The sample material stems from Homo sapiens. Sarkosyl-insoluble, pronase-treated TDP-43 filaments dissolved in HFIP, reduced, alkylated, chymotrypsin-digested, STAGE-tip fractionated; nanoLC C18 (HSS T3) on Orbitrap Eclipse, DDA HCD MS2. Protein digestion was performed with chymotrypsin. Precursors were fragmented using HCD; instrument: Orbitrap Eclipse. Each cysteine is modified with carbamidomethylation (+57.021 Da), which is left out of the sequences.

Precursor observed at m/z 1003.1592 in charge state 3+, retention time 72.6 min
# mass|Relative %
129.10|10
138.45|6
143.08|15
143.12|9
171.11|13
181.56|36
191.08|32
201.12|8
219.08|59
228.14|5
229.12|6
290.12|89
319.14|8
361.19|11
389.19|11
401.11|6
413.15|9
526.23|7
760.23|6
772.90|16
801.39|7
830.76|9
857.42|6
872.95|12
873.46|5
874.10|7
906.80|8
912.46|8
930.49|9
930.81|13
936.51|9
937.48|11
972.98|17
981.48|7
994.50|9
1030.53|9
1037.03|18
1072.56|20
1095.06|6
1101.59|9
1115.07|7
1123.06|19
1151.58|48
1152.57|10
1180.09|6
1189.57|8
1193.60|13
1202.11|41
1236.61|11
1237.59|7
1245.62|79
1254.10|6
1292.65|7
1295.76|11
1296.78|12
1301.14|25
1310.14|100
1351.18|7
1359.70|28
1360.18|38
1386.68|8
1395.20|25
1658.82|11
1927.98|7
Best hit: SMAVESTGTAKAEAESRAEAARIEGEGSVL (90%)
Formula: C122H207N37O49S | Calculated mass: 3006.4564 Da | Mass error: -0.2 ppm | Matched intensity: 69% | Bonds covered: 14 of 29 | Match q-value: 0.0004 | Protein's organism: Homo sapiens | Stretches of unproven order: S1-M2, A14-E15, S16-E19, A20-L30
Matched peaks: 143.08 is internal AA; 143.12 is internal AV-CO; 171.11 is internal AV; 191.08 is a(2); 201.12 is internal VE-CO; 219.08 is b(2); 229.12 is internal VE; 290.12 is b(3); 361.19 is a(4); 389.19 is b(4); 772.90 is y(15)²⁺; 872.95 is y(17)²⁺; 937.48 is y(18)²⁺; 972.98 is y(19)²⁺; 1037.03 is y(20)²⁺; 1072.56 is y(21)²⁺; 1101.59 is y(11); 1123.06 is y(22)²⁺; 1151.58 is y(23)²⁺; 1193.60 is y(24)-NH3²⁺; 1202.11 is y(24)²⁺; 1236.61 is y(25)-H2O²⁺; 1245.62 is y(25)²⁺; 1301.14 is y(26)-H2O²⁺; 1310.14 is y(26)²⁺; 1351.18 is y(27)-NH3²⁺; 1359.70 is y(27)²⁺; 1386.68 is y(28)-NH3²⁺; 1395.20 is y(28)²⁺